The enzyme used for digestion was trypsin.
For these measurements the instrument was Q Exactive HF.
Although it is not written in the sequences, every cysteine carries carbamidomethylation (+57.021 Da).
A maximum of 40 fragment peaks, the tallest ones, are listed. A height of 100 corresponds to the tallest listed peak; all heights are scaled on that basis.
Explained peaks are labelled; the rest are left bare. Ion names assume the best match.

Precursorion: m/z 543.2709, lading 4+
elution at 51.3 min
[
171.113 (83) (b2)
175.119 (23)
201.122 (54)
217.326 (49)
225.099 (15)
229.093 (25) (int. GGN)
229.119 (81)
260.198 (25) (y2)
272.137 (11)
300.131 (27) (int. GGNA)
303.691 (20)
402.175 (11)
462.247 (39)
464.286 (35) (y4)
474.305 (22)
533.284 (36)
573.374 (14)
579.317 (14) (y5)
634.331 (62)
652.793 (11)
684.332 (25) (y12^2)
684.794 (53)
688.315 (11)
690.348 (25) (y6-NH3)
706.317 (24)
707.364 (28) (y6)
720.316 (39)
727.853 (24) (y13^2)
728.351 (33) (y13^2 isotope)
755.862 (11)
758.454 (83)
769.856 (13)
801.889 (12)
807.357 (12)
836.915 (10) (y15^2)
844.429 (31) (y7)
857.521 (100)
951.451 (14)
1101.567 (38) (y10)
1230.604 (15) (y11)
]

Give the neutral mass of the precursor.
Neutral mass = 4 × (m/z − 1.00728) = 2169.054 Da.

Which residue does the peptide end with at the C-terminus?
K, lysine.

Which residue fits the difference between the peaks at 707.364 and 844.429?
Between the peaks lies a gap of 137.065, matching histidine (H), for which the residue mass is 137.059.

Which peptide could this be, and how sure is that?
AVVGGNAFSHESGIHQDGFLK
How sure: secure, 99%

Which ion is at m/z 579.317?
The ion y5 gives the peak at m/z 579.317; it corresponds to the last 5 residues (DGFLK), charge 1+.

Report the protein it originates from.
2-isopropylmalate synthase (leuA, A0AAX1K392), residues 285 to 305.

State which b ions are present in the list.
b2.